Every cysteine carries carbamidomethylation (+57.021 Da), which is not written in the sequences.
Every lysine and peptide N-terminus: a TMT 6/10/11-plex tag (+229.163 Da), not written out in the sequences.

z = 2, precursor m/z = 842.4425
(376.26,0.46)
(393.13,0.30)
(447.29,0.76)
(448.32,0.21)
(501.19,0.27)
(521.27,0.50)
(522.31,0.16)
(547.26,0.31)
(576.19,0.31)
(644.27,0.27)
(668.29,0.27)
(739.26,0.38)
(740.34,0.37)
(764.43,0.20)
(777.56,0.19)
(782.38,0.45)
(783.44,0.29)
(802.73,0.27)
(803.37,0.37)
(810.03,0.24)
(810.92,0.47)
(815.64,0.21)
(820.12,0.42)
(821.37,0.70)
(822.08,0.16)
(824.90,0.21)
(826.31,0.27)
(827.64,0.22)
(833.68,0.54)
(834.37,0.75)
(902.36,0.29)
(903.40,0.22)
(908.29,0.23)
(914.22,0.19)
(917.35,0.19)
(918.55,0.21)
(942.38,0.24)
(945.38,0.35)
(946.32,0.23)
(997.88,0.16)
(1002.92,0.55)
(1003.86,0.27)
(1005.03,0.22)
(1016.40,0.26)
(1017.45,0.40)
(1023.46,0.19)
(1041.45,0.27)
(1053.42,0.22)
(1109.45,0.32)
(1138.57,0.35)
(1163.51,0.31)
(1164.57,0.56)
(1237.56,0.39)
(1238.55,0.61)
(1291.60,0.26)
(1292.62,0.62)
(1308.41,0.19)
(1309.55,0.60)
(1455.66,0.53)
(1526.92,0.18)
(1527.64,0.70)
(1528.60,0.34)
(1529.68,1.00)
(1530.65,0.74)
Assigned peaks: y2 at 447.29; prec-17^2+ at 834.37; prec-18^2+ at 833.68; b2 at 521.27; y1 at 376.26; b4 at 782.38; b7 at 1237.56; y4 at 739.26; b5 at 945.38; y7 at 1163.51; b1 at 393.13; b4 isotope at 783.44; y5 at 902.36; b3 at 668.29; y8 at 1291.60; y6 at 1016.40; b5 isotope at 946.32; y2 isotope at 448.32; b4-18 at 764.43; b2 isotope at 522.31
Peptide call: YQFNYYEAK (confident)
PTMs: only the fixed ones
Elemental formula: C75[13C]8H116N14[15N]2O21
Matched intensity: 32%
Bond coverage: 7 of 8
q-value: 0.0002

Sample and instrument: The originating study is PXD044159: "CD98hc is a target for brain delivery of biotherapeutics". The analysed material came from Homo sapiens. The peptides result from digestion with trypsin. Measured on Orbitrap Fusion (CID). MS2 resolution: low (0.5 m/z tolerance).